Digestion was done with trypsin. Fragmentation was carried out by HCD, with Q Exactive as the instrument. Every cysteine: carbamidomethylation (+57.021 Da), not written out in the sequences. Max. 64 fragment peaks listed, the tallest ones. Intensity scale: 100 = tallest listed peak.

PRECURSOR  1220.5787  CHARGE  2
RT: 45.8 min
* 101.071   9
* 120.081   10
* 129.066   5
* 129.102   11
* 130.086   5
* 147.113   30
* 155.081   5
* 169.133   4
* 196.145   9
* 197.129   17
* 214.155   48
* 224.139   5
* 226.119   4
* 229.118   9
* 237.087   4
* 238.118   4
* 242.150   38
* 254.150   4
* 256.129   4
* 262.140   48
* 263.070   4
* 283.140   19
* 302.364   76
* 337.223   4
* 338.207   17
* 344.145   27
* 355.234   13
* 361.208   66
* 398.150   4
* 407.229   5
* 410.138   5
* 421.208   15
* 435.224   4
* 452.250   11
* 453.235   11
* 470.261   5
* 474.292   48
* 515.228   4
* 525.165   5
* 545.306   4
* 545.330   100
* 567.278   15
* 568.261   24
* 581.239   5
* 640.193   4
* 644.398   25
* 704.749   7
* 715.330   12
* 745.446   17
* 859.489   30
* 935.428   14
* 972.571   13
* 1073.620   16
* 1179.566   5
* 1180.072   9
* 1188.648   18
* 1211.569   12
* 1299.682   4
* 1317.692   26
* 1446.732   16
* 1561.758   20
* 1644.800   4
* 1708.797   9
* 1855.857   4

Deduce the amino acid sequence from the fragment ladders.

The neutral mass calculated from the precursor m/z 1220.5787 and charge 2+ is 2439.143 Da.

y ladder, starting at 19.018 for water plus a proton, read from the C-terminus:
y1 147.113: +128.095 = K
y2 262.140: +115.027 = D
y3 361.208: +99.068 = V
y4 474.292: +113.084 = L/I
y5 545.330: +71.038 = A
y6 644.398: +99.068 = V
y7 745.446: +101.048 = T
y8 859.489: +114.043 = N
y9 972.571: +113.082 = L/I
y10 1073.620: +101.049 = T
y11 1188.648: +115.028 = D
y12 1317.692: +129.044 = E
y13 1446.732: +129.040 = E
y14 1561.758: +115.026 = D
y15 1708.797: +147.039 = M(+15.99)
y16 1855.857: +147.060 = F
From: last y ion; to: whole peptide (MH+); difference: 584.29 = a gap of unknown composition

b series, reading in from the N-terminus, initial value a proton (1.007):
b2 242.150: +241.143 = possibly L/I + Q (order not shown)
b3 355.234: +113.084 = L/I
b4 470.261: +115.027 = D

Given the precursor mass, the b ion at 470.261 and the y ion at 1855.857 break bonds that are 115.04 apart: D

Together the steps give [241.143 Da]LDDFM(+15.99)DEEDTLNTVALVDK, with each open stretch written as its mass. Mass does not tell L from I, so L stands for either.

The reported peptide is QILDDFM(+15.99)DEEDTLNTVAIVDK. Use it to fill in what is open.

QI weighs 241.143, for the gap of 241.143.
The whole peptide comes to 2439.136 Da, against 2439.143 measured.

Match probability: 99%
Peak assignments: y(1) 147.113, y(2) 262.140, y(3) 361.208, y(4) 474.292, y(5) 545.330, y(6) 644.398, y(7) 745.446, y(8) 859.489, y(9) 972.571, y(10) 1073.620, y(11) 1188.648, y(12) 1317.692, y(13) 1446.732, y(14) 1561.758, y(15) 1708.797, y(16) 1855.857, b(2) 242.150, b(3) 355.234, b(4) 470.261, y(1)-H2O 129.102, y(1)-NH3 130.086, y(12)-H2O 1299.682, y(15)-CH4SO 1644.800, b(2)-H2O 224.139, b(3)-H2O 337.223, b(3)-NH3 338.207, b(4)-H2O 452.250, b(4)-NH3 453.235, b(5)-H2O 567.278, b(5)-NH3 568.261, b(6)-NH3 715.330, a(1) 101.071, a(2) 214.155, prec-H2O++ 1211.569, internal-LD 229.118, internal-M(+15.99)D 263.070, internal-LDD 344.145, internal-DFM(+15.99) 410.138, internal-DDFM(+15.99) 525.165, imm(F) 120.081